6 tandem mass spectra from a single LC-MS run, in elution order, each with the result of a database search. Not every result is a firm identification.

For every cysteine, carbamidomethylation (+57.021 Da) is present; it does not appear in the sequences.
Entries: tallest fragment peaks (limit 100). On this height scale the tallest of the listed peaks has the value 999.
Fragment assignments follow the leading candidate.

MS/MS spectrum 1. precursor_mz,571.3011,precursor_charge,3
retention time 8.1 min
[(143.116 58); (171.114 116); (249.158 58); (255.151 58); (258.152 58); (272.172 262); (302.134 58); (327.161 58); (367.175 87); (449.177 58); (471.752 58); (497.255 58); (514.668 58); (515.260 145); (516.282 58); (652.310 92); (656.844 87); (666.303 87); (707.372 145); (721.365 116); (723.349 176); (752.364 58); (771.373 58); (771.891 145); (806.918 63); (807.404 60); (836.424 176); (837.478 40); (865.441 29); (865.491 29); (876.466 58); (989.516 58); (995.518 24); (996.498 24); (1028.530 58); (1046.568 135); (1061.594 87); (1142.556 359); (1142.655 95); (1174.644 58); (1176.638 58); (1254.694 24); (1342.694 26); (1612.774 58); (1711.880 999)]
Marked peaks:
143.116: a2
171.114: b2
272.172: y2
302.134: int AET
367.175: int THQ
497.255: y4-H2O
515.260: y4
652.310: y5
723.349: y6
806.918: y14++
836.424: y7
876.466: b8
1046.568: y9
1174.644: y10
Suggested sequence: VAETHQPLLAHNEPR - 99%
Intensity explained: 33%

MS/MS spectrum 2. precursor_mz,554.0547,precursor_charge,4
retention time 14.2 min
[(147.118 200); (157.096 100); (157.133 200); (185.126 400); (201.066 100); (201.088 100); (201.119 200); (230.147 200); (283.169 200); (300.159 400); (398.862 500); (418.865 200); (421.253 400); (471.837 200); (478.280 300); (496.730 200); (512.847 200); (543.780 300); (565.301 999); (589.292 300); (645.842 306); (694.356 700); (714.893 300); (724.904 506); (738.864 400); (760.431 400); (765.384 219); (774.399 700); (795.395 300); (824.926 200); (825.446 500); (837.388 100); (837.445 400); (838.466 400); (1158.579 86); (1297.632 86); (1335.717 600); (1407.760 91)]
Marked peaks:
157.096: b2
421.253: y3
478.280: y4
565.301: y5
694.356: y6
724.904: b13++
760.431: b14++
765.384: y7
1335.717: b12
Suggested sequence: VGHHVIKHQDIAIAESGVFR - 90%
Intensity explained: 35%

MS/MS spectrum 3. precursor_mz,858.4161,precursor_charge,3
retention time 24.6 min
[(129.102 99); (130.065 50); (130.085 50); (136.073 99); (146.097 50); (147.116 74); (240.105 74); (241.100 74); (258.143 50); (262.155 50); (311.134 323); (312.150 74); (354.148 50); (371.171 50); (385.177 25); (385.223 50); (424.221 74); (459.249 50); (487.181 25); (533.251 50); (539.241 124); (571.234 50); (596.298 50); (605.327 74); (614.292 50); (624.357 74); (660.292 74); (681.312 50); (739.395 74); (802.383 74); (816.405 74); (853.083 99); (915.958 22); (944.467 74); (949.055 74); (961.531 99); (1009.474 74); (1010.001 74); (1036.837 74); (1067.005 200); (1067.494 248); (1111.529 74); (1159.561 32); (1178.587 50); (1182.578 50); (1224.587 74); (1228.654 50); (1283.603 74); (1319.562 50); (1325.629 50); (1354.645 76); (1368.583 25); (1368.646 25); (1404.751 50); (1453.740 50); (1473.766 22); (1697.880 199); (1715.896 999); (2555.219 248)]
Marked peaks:
129.102: y1-H2O
130.085: y1-NH3
136.073: Imm-Y
311.134: b3-NH3
424.221: b4-NH3
539.241: b5-NH3
624.357: y4
1009.474: y18++
1067.005: y19++
1111.529: y8
1182.578: y9
1283.603: y10
1354.645: y11
1453.740: y12
Suggested sequence: QQALDMGATGFVATAEDKDWYKK - 90%
Intensity explained: 26%

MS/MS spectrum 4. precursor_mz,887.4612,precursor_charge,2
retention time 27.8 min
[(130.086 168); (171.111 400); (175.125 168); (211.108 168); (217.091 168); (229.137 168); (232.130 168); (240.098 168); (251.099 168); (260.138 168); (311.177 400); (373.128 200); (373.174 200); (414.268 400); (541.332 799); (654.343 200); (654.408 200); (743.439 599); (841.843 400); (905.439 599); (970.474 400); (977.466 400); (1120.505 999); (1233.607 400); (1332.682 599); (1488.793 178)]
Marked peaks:
311.177: b4-H2O
541.332: b6
654.408: b7
1120.505: y10
1233.607: y11
1332.682: y12
Suggested sequence: TGGLLVLGSANVDECLR - 60%

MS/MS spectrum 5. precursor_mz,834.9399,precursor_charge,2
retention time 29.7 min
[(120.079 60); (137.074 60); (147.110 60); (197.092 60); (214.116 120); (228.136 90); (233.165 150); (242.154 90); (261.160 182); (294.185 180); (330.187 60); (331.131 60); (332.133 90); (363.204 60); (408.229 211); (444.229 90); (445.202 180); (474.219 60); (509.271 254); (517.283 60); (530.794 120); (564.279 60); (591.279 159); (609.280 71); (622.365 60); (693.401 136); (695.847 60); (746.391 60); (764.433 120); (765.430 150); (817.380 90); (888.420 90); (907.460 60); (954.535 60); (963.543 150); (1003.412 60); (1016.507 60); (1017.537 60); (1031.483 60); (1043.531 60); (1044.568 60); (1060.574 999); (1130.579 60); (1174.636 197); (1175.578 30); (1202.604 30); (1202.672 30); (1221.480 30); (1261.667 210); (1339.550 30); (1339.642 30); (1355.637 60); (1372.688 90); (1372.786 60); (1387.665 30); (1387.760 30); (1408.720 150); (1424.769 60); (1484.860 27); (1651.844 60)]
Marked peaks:
120.079: Imm-F
233.165: a2
261.160: b2
294.185: y2
408.229: b3
509.271: y4
530.794: y10++
622.365: y5
693.401: y6
695.847: y13-H2O++
764.433: y7
817.380: b7-NH3
888.420: b8-NH3
963.543: y9
1060.574: y10
1174.636: y11
1261.667: b12
1408.720: y13
Suggested sequence: FLFSNPQAAAITNFK - 99%
Intensity explained: 55%

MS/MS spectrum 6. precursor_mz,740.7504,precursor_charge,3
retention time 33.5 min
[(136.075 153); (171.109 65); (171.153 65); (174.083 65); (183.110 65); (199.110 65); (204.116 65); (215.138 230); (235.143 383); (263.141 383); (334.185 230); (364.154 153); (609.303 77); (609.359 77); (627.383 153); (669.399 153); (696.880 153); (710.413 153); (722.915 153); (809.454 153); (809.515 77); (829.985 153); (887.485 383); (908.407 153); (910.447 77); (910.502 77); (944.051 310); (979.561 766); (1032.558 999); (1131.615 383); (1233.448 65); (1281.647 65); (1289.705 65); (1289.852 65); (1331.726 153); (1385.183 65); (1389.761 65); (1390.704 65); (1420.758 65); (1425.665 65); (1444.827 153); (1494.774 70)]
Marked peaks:
136.075: Imm-Y
215.138: int TL
235.143: a2
263.141: b2
334.185: int VPH
669.399: y6
722.915: y13++
829.985: y15++
887.485: y16++
944.051: y17++
979.561: y18++
1032.558: y9
1131.615: y10
1331.726: y12
1444.827: y13
Suggested sequence: YVALDTLLTVVPHEPVAVQR - 90%
Intensity explained: 68%

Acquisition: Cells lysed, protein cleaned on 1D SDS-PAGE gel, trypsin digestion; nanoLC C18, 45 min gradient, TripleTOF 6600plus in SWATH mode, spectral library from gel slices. Protein cleavage by trypsin. Instrument used: TripleTOF 6600+.